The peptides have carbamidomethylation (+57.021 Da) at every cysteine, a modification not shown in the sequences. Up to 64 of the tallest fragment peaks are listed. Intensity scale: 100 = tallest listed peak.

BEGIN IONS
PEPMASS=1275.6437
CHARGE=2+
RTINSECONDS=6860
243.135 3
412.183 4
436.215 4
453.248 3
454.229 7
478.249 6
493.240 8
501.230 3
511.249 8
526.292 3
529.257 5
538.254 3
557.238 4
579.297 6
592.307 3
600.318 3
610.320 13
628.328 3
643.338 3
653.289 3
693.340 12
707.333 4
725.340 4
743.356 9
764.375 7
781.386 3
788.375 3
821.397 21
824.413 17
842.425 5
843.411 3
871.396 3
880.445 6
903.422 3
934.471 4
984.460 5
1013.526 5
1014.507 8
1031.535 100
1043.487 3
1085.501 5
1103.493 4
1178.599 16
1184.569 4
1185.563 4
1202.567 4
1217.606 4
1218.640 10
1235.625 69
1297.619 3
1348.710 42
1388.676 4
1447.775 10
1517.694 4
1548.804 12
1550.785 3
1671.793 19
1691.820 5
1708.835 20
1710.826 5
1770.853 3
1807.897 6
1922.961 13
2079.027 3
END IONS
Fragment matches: 243.135 [b2], 454.229 [b5-H2O], 478.249 [y4], 511.249 [b6-H2O], 529.257 [b6], 579.297 [y5], 610.320 [b7-H2O], 628.328 [b7], 693.340 [y6], 725.340 [b8-H2O], 743.356 [b8], 764.375 [y7], 821.397 [y8], 824.413 [b9-H2O], 842.425 [b9], 934.471 [y9], 1013.526 [y10-H2O], 1014.507 [y10-NH3], 1031.535 [y10], 1085.501 [b11-H2O], 1103.493 [b11], 1178.599 [y11], 1184.569 [b12-H2O], 1185.563 [b12-H2O isotope], 1202.567 [b12], 1217.606 [y12-H2O], 1235.625 [y12], 1348.710 [y13], 1447.775 [y14], 1548.804 [y15], 1691.820 [y16-NH3], 1708.835 [y16], 1807.897 [y17], 1922.961 [y18], 2079.027 [y20]
Putative peptide: ELAGTGVDVCTVIGFPLGANTTETK (confidence 99%)
Mods: only the fixed ones; Mass error: +1.8 ppm; Explained intensity: 78%; Backbone bonds with an ion: 18 of 24; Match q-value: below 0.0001

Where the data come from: Source species: Bacillus atrophaeus ATCC 9372. The sample: strain: ATCC 9372; material: spores; extract: SDS-PAGE single band, trypsin digest. The protease used was trypsin. The experiment used Q Exactive HF as its mass spectrometer.